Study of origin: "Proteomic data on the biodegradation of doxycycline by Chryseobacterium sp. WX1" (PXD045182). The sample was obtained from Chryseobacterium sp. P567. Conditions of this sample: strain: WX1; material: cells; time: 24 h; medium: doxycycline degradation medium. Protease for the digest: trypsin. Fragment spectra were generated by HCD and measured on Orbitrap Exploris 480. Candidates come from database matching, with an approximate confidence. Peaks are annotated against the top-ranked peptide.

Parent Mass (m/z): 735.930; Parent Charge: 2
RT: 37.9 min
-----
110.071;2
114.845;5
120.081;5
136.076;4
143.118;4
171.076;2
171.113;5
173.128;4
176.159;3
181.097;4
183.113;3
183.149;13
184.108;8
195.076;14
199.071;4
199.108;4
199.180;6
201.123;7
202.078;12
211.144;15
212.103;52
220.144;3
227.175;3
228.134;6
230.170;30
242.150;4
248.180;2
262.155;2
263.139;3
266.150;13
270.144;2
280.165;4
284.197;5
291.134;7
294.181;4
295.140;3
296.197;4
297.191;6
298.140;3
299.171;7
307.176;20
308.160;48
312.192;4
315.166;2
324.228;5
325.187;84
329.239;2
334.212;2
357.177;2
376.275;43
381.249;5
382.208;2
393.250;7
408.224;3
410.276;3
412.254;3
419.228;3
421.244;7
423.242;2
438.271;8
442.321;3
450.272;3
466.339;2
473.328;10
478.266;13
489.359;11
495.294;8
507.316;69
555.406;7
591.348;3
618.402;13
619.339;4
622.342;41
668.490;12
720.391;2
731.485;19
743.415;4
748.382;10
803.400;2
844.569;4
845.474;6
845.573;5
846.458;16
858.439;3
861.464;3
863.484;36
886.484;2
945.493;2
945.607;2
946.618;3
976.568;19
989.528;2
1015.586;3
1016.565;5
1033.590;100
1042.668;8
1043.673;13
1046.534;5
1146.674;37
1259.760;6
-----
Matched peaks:
y1: 376.275
y2: 507.316
y3: 622.342
y5: 863.484
y6: 976.568
y7: 1033.590
y8: 1146.674
y9: 1259.760
b2: 212.103
b3: 325.187
b4: 438.271
b5: 495.294
y5-H2O: 845.474
y5-NH3: 846.458
y5-H2O++: 423.242
y7-H2O: 1015.586
y7-NH3: 1016.565
b2-NH3: 195.076
b3-H2O: 307.176
b3-NH3: 308.160
b4-NH3: 421.244
b5-NH3: 478.266
b6-NH3: 591.348
a2: 184.108
a3: 297.191
a4: 410.276
internal IG-CO: 143.118
internal IG: 171.113
internal PL-CO: 183.149
internal LI-CO: 199.180
internal PL: 211.144
internal LI: 227.175
internal LQ: 242.150
internal LIG: 284.197
internal GLQ: 299.171
internal PLI: 324.228
internal QLD: 357.177
internal PLIG: 381.249
internal IGLQ: 412.254
cleaved tag: 230.170
Suggested sequence: NPLIGLQLDMK[+229.1629]
Certainty: firm, 99%
Mods: a TMT 6/10/11-plex tag on K11
Monoisotopic mass: 1469.8479 Da
Explained intensity: 72%
Cleavages seen: 8 of 10
Precursor neutral mass: 1469.845 Da